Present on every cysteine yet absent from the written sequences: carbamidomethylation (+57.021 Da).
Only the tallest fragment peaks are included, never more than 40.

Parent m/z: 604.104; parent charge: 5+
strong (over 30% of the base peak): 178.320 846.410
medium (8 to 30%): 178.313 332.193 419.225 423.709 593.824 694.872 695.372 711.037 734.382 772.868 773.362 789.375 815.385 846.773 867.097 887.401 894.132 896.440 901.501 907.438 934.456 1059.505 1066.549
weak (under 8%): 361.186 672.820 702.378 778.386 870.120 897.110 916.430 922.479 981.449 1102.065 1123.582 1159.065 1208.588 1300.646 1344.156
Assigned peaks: 773.362 z7 | 419.225 c4 | 695.372 c14²⁺ isotope | 711.037 c21³⁺ | 815.385 z15²⁺ | 694.872 c14²⁺ | 332.193 c3 | 789.375 y7 | 867.097 z25³⁺ | 772.868 y14²⁺ | 887.401 z8 | 593.824 c12²⁺ | 934.456 z27³⁺ | 702.378 c7 | 922.479 c27³⁺ | 672.820 z12²⁺ | 916.430 z17²⁺
Potential peptides:
1. KADSSPVKAGVETTTPSKQSNNKYAASSY | 0.90
PTMs: none; Chemical formula: C128H206N36O48; Theoretical neutral mass: 3015.4785 Da; Share of listed intensity explained: 37%; Bonds covered: 11 of 28; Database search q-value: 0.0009

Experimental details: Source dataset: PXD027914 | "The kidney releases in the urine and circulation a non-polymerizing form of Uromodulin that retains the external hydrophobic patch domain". In terms of species, the sample is from Homo sapiens. Recorded for this sample: method: Orbitrap Fusion Lumos, chymotrypsin digest, EThcD. The peptides result from digestion with chymotrypsin. Fragmentation | EThcD.